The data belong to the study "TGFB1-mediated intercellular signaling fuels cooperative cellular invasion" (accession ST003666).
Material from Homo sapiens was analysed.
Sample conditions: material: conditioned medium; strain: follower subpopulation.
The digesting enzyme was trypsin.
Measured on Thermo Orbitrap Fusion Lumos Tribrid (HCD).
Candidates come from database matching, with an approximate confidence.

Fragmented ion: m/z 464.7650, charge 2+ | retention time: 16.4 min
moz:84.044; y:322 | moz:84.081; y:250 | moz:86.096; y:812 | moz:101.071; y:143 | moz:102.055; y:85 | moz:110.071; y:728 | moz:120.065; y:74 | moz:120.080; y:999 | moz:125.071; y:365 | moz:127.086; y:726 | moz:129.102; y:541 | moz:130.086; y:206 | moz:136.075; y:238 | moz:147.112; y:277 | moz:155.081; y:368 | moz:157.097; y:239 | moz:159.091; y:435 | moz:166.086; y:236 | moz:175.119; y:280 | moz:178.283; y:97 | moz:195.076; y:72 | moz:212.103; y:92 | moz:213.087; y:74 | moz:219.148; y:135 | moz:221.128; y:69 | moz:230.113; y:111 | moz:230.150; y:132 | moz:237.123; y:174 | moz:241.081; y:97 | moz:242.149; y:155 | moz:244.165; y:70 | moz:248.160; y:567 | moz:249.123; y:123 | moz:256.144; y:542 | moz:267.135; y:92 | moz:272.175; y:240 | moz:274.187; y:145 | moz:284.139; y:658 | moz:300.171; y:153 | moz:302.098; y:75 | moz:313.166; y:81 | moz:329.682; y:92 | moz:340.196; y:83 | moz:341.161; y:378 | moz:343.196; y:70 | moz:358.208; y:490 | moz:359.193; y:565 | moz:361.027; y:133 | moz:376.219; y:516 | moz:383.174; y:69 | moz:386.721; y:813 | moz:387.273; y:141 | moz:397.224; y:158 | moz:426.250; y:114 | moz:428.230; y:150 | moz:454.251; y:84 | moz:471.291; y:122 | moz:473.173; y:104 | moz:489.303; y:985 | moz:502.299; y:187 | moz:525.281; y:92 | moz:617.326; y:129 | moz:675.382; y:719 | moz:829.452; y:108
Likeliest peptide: VGPWIQTK - 0.99
PTMs: none; Chemical formula: C44H69N11O11; Monoisotopic mass: 927.5178 Da; Matched intensity: 70%; Backbone bonds with an ion: 7 of 7; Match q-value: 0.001; Neutral mass: 927.515 Da; Specificity: one end was not made by the enzyme
Matched peaks: {"84.044": "imm Q-NH3", "84.081": "imm K-NH3", "86.096": "imm L/I", "101.071": "imm Q", "127.086": "int. GP-CO", "129.102": "a2", "130.086": "y1-NH3", "147.112": "y1", "155.081": "int. GP", "157.097": "b2", "159.091": "imm W", "212.103": "int. QT-H2O", "230.113": "int. QT", "230.150": "y2-H2O", "242.149": "int. IQ", "248.160": "y2", "256.144": "int. PW-CO", "272.175": "int. WI-CO", "284.139": "int. PW", "300.171": "int. WI", "329.682": "y5-NH3²⁺", "341.161": "int. GPW", "343.196": "int. IQT", "358.208": "y3-H2O", "359.193": "y3-NH3", "376.219": "y3", "386.721": "y6²⁺", "397.224": "int. PWI", "428.230": "int. WIQ", "471.291": "y4-H2O", "489.303": "y4", "525.281": "int. PWIQ", "675.382": "y5", "829.452": "y7"}